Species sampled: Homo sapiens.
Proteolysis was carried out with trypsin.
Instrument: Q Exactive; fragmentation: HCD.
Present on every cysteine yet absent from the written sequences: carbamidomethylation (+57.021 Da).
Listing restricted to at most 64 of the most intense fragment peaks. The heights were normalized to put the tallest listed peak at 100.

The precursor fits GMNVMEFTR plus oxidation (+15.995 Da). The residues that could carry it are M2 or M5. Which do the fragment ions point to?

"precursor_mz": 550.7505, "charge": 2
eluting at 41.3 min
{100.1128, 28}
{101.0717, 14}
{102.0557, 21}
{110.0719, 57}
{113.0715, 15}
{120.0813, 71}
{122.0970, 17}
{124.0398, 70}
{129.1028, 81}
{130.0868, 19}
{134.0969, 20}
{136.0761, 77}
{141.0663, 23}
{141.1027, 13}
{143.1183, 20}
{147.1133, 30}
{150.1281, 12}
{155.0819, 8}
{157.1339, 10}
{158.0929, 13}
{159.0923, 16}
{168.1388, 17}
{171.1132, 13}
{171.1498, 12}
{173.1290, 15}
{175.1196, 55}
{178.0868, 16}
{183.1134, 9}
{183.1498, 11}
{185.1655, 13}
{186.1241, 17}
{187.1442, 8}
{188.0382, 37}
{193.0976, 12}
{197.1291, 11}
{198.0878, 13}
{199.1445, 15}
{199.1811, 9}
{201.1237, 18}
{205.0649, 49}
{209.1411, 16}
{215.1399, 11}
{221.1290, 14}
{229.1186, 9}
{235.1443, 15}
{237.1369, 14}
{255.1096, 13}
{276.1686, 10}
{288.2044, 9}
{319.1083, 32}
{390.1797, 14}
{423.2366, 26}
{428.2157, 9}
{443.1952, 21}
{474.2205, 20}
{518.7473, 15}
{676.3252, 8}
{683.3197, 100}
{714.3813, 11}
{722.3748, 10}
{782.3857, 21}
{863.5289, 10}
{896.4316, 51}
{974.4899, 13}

It is M2, and not M5, that fits b2+ at 205.0649, y5+ at 683.3197 and y7+ at 896.4316. Answer: M2 (GM(+15.99)NVMEFTR).

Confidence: high
Peak identities: 102.0557 immonium E; 120.0813 immonium F; 141.0663 b2-CH4SO+; 158.0929 y1-NH3+; 175.1196 y1+; 205.0649 b2+; 255.1096 b3-CH4SO+; 276.1686 y2+; 319.1083 b3+; 423.2366 y3+; 518.7473 precursor-CH4SO++; 683.3197 y5+; 782.3857 y6+; 896.4316 y7+